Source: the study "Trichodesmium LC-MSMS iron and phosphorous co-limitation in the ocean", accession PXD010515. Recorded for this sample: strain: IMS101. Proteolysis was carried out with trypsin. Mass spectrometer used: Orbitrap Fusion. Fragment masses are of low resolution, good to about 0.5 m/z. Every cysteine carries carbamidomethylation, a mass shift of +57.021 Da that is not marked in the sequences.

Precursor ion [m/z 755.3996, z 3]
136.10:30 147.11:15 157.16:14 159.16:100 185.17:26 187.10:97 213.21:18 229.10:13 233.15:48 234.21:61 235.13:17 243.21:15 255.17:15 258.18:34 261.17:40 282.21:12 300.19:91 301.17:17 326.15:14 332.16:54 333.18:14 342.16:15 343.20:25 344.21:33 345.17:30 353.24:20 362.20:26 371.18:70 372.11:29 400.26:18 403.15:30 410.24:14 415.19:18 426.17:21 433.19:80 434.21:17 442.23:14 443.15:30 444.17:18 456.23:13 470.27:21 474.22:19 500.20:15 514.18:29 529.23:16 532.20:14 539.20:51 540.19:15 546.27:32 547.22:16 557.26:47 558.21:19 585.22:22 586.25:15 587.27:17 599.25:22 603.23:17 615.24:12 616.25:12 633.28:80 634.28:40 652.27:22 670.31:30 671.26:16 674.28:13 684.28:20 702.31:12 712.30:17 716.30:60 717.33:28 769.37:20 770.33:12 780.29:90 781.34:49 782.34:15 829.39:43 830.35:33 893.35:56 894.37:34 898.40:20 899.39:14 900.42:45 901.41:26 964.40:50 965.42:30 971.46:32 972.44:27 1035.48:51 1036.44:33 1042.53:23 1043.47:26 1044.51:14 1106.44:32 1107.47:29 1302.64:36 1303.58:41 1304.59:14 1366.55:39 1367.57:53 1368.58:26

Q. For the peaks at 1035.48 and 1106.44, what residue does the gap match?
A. They sit 70.96 apart, and that matches alanine (A) (residue mass 71.04).

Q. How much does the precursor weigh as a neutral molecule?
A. Applying (m/z − 1.00728) × 3 yields 2263.177 Da.

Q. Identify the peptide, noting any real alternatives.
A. SVIAGEIVEPYAAALM(+15.99)SLAQSK, probability 0.99

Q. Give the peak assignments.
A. y1 at 147.11, y2 at 234.21, y3 at 362.20, y4 at 433.19, y5 at 546.27, y6 at 633.28, y7 at 780.29, y8 at 893.35, y9 at 964.40, y10 at 1035.48, y11 at 1106.44, y13 at 1366.55, y13++ at 684.28, b2 at 187.10, b3 at 300.19, b4 at 371.18, b6 at 557.26, b7 at 670.31, b8 at 769.37, b9 at 898.40, y4-H2O at 415.19, b3-H2O at 282.21, b4-H2O at 353.24, b6-H2O at 539.20, b7-H2O at 652.27, a2 at 159.16, a4 at 343.20, y5-NH3 or a6 at 529.23, b12++ or y6-H2O at 615.24, Imm-Y at 136.10, y4 isotope at 434.21, b6-H2O isotope at 540.19, b6 isotope at 558.21, y6 isotope at 634.28, b7 isotope at 671.26, b8 isotope at 770.33, y7 isotope at 781.34, y8 isotope at 894.37, b9 isotope at 899.39, y9 isotope at 965.42, y10 isotope at 1036.44

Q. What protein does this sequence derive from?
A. ATP synthase subunit delta (atpH, Q112Z5), residues 2 to 23.

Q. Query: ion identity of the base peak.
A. The ion a2 gives the peak at m/z 159.16; it corresponds to the first 2 residues (SV), charge 1+, minus CO.